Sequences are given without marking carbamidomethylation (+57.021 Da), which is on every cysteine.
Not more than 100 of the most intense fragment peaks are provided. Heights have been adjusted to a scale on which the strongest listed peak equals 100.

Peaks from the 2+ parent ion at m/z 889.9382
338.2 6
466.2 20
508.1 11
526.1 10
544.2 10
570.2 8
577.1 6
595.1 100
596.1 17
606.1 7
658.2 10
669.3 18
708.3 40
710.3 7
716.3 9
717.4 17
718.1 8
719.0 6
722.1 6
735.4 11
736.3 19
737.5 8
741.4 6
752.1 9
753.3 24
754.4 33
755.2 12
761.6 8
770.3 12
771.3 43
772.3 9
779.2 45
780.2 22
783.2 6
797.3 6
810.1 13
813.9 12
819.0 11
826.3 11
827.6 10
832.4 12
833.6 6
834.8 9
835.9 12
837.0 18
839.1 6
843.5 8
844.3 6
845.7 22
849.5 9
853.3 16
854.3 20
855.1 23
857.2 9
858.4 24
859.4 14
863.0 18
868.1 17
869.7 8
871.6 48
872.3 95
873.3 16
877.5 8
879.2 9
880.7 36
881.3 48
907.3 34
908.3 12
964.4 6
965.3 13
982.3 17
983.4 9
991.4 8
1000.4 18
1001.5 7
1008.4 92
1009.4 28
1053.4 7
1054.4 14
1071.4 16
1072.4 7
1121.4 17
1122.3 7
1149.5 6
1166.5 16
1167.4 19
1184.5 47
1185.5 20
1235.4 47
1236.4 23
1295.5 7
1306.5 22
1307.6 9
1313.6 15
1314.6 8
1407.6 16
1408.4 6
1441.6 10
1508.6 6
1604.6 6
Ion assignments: 338.2 y_2 | 466.2 y_3 | 595.1 y_4 | 708.3 y_5 | 779.2 y_6 | 907.3 y_7 | 1008.4 y_8 | 1121.4 y_9 | 1235.4 y_10 | 1306.5 y_11 | 1407.6 y_12 | 1508.6 y_13 | 819.0 y_15++ | 544.2 b_7 | 658.2 b_8 | 771.3 b_9 | 872.3 b_10 | 1000.4 b_11 | 1071.4 b_12 | 1184.5 b_13 | 1313.6 b_14 | 1441.6 b_15 | 1604.6 b_16 | 577.1 y_4-H2O | 991.4 y_8-NH3 | 526.1 b_7-H2O | 753.3 b_9-H2O | 982.3 b_11-H2O | 1053.4 b_12-H2O | 1054.4 b_12-NH3 | 1166.5 b_13-H2O | 1167.4 b_13-NH3 | 1295.5 b_14-H2O | 844.3 a_10 | 854.3 b_10-H2O or y_16++ | 880.7 precursor-H2O++ | 596.1 y_4 M+1 | 772.3 b_9 M+1 | 780.2 y_6 M+1 | 873.3 b_10 M+1 | 908.3 y_7 M+1 | 983.4 b_11-H2O M+1 | 1001.5 b_11 M+1 | 1009.4 y_8 M+1 | 1072.4 b_12 M+1 | 1122.3 y_9 M+1 | 1185.5 b_13 M+1 | 1236.4 y_10 M+1 | 1307.6 y_11 M+1 | 1314.6 b_14 M+1 | 1408.4 y_12 M+1
Leading candidate: AAGATTANITQAIEQM(diox)R - probable
Chemical formula: C71H123N23O28S
Calculated monoisotopic mass: 1777.8629 Da
Precursor error: -0.6 ppm
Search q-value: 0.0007
From protein: Chaperone protein ClpB (clpB, P63285)
Residues whose order the peaks leave open: G3-A4

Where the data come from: Organism of origin: Escherichia coli. Recorded for this sample: method: C18 nanoLC, Orbitrap Fusion Lumos, positive mode, DDA CID. Proteolytic enzyme: trypsin. The fragmentation method was CID. Fragment masses are of low resolution, good to about 0.5 m/z.